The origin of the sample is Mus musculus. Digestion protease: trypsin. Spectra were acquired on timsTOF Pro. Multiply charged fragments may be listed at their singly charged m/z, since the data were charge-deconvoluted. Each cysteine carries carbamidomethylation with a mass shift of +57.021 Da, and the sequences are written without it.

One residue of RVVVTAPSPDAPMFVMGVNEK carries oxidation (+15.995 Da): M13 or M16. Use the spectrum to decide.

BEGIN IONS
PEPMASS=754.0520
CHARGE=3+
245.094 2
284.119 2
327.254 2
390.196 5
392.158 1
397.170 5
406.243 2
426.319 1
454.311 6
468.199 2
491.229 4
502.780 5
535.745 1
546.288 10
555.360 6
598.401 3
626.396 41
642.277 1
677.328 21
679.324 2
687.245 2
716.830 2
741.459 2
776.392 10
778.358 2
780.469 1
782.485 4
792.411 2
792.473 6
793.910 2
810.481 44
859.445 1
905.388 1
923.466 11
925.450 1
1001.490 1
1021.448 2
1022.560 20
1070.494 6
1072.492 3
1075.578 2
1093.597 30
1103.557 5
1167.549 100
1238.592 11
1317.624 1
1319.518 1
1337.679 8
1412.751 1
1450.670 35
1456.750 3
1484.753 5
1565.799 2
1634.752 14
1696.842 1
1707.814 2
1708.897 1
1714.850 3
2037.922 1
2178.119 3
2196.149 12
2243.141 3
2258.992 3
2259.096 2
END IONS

The modification resides on M13; written in full, RVVVTAPSPDAPM[+15.9949]FVMGVNEK. Take y6 at 677.328, y7 at 776.392 and y8 at 923.466: this evidence fits M13 and not M16.

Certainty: 0.99
Peak labels: 245.094 int PM[+15.9949]; 327.254 a3; 390.196 y3; 397.170 int PSPD; 426.319 a4; 454.311 b4; 491.229 int PM[+15.9949]FV; 502.780 b10-H2O^2+; 535.745 y9^2+; 546.288 y5; 555.360 b5; 598.401 a6; 626.396 b6; 677.328 y6; 716.830 y13-H2O^2+; 776.392 y7; 782.485 a8; 792.411 b15^2+; 792.473 b8-H2O; 810.481 b8; 923.466 y8; 1022.560 b10; 1070.494 y9; 1075.578 b11-H2O; 1093.597 b11; 1103.557 y10-CH4SO; 1167.549 y10; 1238.592 y11; 1337.679 b13; 1450.670 y13; 1456.750 a14; 1484.753 b14; 1565.799 b15-H2O; 1634.752 y15; 1696.842 b16-H2O; 1714.850 b16